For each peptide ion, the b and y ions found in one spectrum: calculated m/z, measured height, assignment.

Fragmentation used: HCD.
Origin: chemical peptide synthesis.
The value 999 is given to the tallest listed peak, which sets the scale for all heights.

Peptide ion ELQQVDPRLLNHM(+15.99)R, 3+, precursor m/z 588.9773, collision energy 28
peak(175.119, 9) y1;
peak(243.134, 24) b2;
peak(371.193, 19) b3;
peak(459.213, 3) y3;
peak(478.266, 4) y7 2+;
peak(499.251, 15) b4;
peak(526.793, 999) y8 2+;
peak(573.256, 12) y4;
peak(584.306, 98) y9 2+;
peak(598.320, 10) b5;
peak(633.840, 101) y10 2+;
peak(686.340, 5) y5;
peak(697.870, 222) y11 2+;
peak(713.346, 14) b6;
peak(722.389, 4) b12 2+;
peak(761.899, 126) y12 2+;
peak(799.424, 3) y6;
peak(818.441, 5) y13 2+;
peak(1052.578, 3) y8

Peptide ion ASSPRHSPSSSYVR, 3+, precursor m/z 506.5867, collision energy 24
peak(159.076, 90) b2;
peak(175.119, 56) y1;
peak(274.187, 19) y2;
peak(318.664, 80) b6 2+;
peak(362.180, 544) b7 2+;
peak(398.203, 999) y7 2+;
peak(410.707, 20) b8 2+;
peak(437.251, 72) y3;
peak(441.719, 215) y8 2+;
peak(454.223, 394) b9 2+;
peak(497.739, 76) b10 2+;
peak(499.262, 21) b5;
peak(524.283, 107) y4;
peak(541.255, 20) b11 2+;
peak(611.315, 196) y5;
peak(622.786, 29) b12 2+;
peak(636.321, 316) b6;
peak(636.826, 746) y11 2+;
peak(672.321, 62) b13 2+;
peak(680.342, 865) y12 2+;
peak(698.347, 212) y6;
peak(723.353, 473) b7;
peak(723.858, 341) y13 2+;
peak(795.400, 442) y7;
peak(882.432, 32) y8

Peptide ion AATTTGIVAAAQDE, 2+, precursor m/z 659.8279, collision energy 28
peak(143.081, 154) b2;
peak(148.060, 873) y1;
peak(244.129, 127) b3;
peak(263.087, 999) y2;
peak(345.177, 46) b4;
peak(391.146, 523) y3;
peak(446.225, 70) b5;
peak(462.183, 405) y4;
peak(503.246, 205) b6;
peak(533.220, 326) y5;
peak(604.257, 433) y6;
peak(616.330, 347) b7;
peak(703.326, 571) y7;
peak(715.398, 222) b8;
peak(786.436, 176) b9;
peak(857.473, 291) b10;
peak(928.510, 120) b11;
peak(974.479, 38) y10

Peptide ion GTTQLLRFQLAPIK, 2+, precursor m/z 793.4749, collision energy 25
peak(147.113, 273) y1;
peak(260.197, 46) y2;
peak(357.250, 806) y3;
peak(428.287, 165) y4;
peak(523.293, 42) b9 2+;
peak(541.371, 53) y5;
peak(579.835, 63) b10 2+;
peak(615.354, 65) b11 2+;
peak(663.880, 97) b12 2+;
peak(770.452, 49) b7;
peak(917.520, 48) b8;
peak(1045.579, 65) b9;
peak(1158.663, 196) b10;
peak(1229.700, 999) b11;
peak(1439.837, 145) b13

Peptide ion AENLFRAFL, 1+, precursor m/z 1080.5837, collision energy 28
peak(315.130, 258) b3;
peak(428.214, 245) b4;
peak(506.309, 72) y4;
peak(575.282, 108) b5;
peak(653.377, 65) y5;
peak(731.383, 499) b6;
peak(766.461, 87) y6;
peak(802.421, 186) b7;
peak(880.504, 999) y7;
peak(949.489, 293) b8

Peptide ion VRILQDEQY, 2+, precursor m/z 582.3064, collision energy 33
peak(182.081, 476) y1;
peak(241.676, 6) b4 2+;
peak(256.177, 180) b2;
peak(305.705, 47) b5 2+;
peak(310.140, 90) y2;
peak(363.219, 93) b6 2+;
peak(369.261, 112) b3;
peak(427.740, 38) b7 2+;
peak(482.345, 453) b4;
peak(610.404, 675) b5;
peak(682.268, 7) y5;
peak(725.430, 999) b6;
peak(854.473, 881) b7;
peak(982.532, 456) b8;
peak(1064.537, 8) y8

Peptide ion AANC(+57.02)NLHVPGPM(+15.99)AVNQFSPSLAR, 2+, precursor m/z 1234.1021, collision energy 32
peak(175.119, 48) y1;
peak(531.198, 23) b5;
peak(543.325, 73) y5;
peak(630.357, 25) y6;
peak(644.282, 144) b6;
peak(781.341, 909) b7;
peak(794.401, 126) y15 2+;
peak(880.409, 999) b8;
peak(912.465, 22) y17 2+;
peak(1019.527, 89) y9;
peak(1118.595, 21) y10;
peak(1163.065, 21) y21 2+;
peak(1189.632, 20) y11;
peak(1587.795, 684) y15;
peak(1686.863, 81) y16

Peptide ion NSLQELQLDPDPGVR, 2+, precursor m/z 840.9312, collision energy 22
peak(175.119, 95) y1;
peak(202.082, 78) b2;
peak(315.166, 183) b3;
peak(331.209, 12) y3;
peak(428.262, 886) y4;
peak(443.225, 170) b4;
peak(543.289, 39) y5;
peak(572.267, 241) b5;
peak(640.341, 999) y6;
peak(683.852, 150) y12 2+;
peak(685.352, 329) b6;
peak(740.394, 160) y13 2+;
peak(755.368, 766) y7;
peak(783.910, 33) y14 2+;
peak(813.410, 288) b7;
peak(868.452, 536) y8;
peak(926.494, 399) b8;
peak(996.511, 596) y9;
peak(1041.521, 447) b9;
peak(1109.595, 356) y10;
peak(1238.638, 313) y11;
peak(1253.601, 198) b11;
peak(1350.654, 33) b12;
peak(1366.696, 207) y12;
peak(1479.780, 13) y13;
peak(1506.743, 40) b14

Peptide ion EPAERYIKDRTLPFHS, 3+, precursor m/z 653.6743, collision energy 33
peak(106.050, 21) y1;
peak(243.109, 375) y2;
peak(390.177, 22) y3;
peak(429.235, 46) y7 2+;
peak(487.230, 65) y4;
peak(629.831, 53) b10 2+;
peak(680.354, 22) b11 2+;
peak(701.362, 18) y6;
peak(736.896, 127) b12 2+;
peak(785.423, 81) b13 2+;
peak(858.957, 999) b14 2+;
peak(866.960, 28) y14 2+;
peak(915.487, 25) y15 2+;
peak(1102.553, 66) b9

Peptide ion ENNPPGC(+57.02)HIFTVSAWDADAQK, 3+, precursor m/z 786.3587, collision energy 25
peak(147.113, 24) y1;
peak(244.093, 120) b2;
peak(346.208, 18) y3;
peak(358.136, 98) b3;
peak(417.193, 64) y7 2+;
peak(452.712, 19) y8 2+;
peak(461.235, 16) y4;
peak(496.228, 22) y9 2+;
peak(532.273, 75) y5;
peak(545.762, 12) y10 2+;
peak(596.286, 13) y11 2+;
peak(634.280, 24) b11 2+;
peak(647.299, 175) y6;
peak(683.814, 21) b12 2+;
peak(727.330, 38) b13 2+;
peak(833.379, 313) y7;
peak(903.417, 43) y16 2+;
peak(904.416, 170) y8;
peak(951.944, 393) y17 2+;
peak(991.448, 407) y9;
peak(1000.470, 999) y18 2+;
peak(1057.492, 157) y19 2+;
peak(1090.516, 99) y10;
peak(1191.564, 91) y11;
peak(1338.632, 83) y12;
peak(1366.621, 14) b12

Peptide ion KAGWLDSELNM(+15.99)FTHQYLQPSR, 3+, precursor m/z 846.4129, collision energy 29
peak(175.119, 480) y1;
peak(200.139, 220) b2;
peak(257.161, 97) b3;
peak(359.204, 999) y3;
peak(443.240, 201) b4;
peak(487.262, 409) y4;
peak(514.767, 300) y8 2+;
peak(556.324, 176) b5;
peak(565.291, 192) y9 2+;
peak(600.346, 283) y5;
peak(631.298, 100) b11 2+;
peak(671.351, 309) b6;
peak(712.343, 65) y11 2+;
peak(755.356, 134) b13 2+;
peak(758.383, 100) b7;
peak(763.410, 665) y6;
peak(769.364, 206) y12 2+;
peak(823.885, 209) b14 2+;
peak(825.906, 131) y13 2+;
peak(887.426, 107) b8;
peak(887.914, 199) b15 2+;
peak(890.428, 102) y14 2+;
peak(891.468, 638) y7;
peak(933.944, 359) y15 2+;
peak(969.446, 135) b16 2+;
peak(991.457, 435) y16 2+;
peak(1000.510, 82) b9;
peak(1028.527, 455) y8;
peak(1047.999, 422) y17 2+;
peak(1090.017, 135) b18 2+;
peak(1114.553, 117) b10;
peak(1129.575, 203) y9;
peak(1169.550, 295) y19 2+;
peak(1205.068, 224) y20 2+;
peak(1276.643, 108) y10

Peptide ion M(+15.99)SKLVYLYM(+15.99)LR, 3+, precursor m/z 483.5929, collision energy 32
peak(175.119, 136) y1;
peak(235.075, 34) b2;
peak(288.165, 11) b5 2+;
peak(288.203, 159) y2;
peak(299.655, 107) y4 2+;
peak(356.197, 72) y5 2+;
peak(363.170, 57) b3;
peak(369.696, 17) b6 2+;
peak(426.238, 16) b7 2+;
peak(435.238, 337) y3;
peak(437.728, 9) y6 2+;
peak(476.254, 178) b4;
peak(575.322, 375) b5;
peak(581.288, 30) b9 2+;
peak(598.302, 999) y4;
peak(651.368, 28) y10 2+;
peak(711.386, 339) y5;
peak(738.385, 286) b6;
peak(851.470, 38) b7;
peak(874.449, 92) y6;
peak(973.518, 15) y7;
peak(1014.533, 7) b8;
peak(1086.602, 8) y8

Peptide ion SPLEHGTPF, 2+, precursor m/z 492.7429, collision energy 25
peak(166.086, 21) y1;
peak(185.092, 50) b2;
peak(263.139, 999) y2;
peak(298.176, 16) b3;
peak(311.153, 2) b6 2+;
peak(361.677, 32) b7 2+;
peak(364.187, 12) y3;
peak(400.701, 11) y7 2+;
peak(410.203, 81) b8 2+;
peak(421.208, 3) y4;
peak(427.219, 28) b4;
peak(449.227, 128) y8 2+;
peak(558.267, 14) y5;
peak(564.278, 38) b5;
peak(621.299, 39) b6;
peak(687.310, 30) y6;
peak(722.347, 697) b7;
peak(800.394, 77) y7;
peak(819.400, 7) b8;
peak(897.446, 11) y8